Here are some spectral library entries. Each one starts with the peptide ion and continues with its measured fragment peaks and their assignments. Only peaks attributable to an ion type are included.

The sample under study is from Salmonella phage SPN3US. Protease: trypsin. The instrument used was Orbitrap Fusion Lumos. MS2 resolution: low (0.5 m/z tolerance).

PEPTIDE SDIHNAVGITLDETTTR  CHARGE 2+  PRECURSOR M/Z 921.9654
peak 110.11 100 (imm H)
peak 175.11 23 (y1 or a2)
peak 436.23 13 (b4-17)
peak 453.22 59 (b4)
peak 454.24 22 (b4 M+1)
peak 478.22 21 (y4)
peak 539.28 14 (a5)
peak 567.24 53 (b5)
peak 607.35 47 (y5)
peak 608.37 25 (y5 M+1)
peak 610.32 13 (a6)
peak 621.25 14 (b6-17)
peak 638.32 58 (b6)
peak 639.32 32 (b6 M+1)
peak 722.34 13 (y6)
peak 737.42 23 (b7)
peak 738.34 14 (b7 M+1)
peak 764.75 48 (y14^2)
peak 913.75 24 (precursor-17^2)
peak 936.45 34 (y8)
peak 1049.56 14 (y9)
peak 1106.57 70 (y10)
peak 1205.60 21 (y11)
peak 1276.61 16 (y12)
Conf.: 99%

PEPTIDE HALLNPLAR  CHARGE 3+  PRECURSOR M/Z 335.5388
peak 110.10 47 (imm H)
peak 157.15 20 (y1-18)
peak 158.14 21 (y1-17)
peak 175.12 100 (y1)
peak 181.15 24 (a2)
peak 209.11 77 (b2)
peak 228.86 55 (y4^2)
peak 246.18 47 (y2)
peak 304.21 76 (b3-18)
peak 322.19 58 (b3)
peak 359.21 41 (y3)
peak 360.22 13 (y3 M+1)
peak 435.29 23 (b4)
peak 456.29 54 (y4)
Conf.: 99%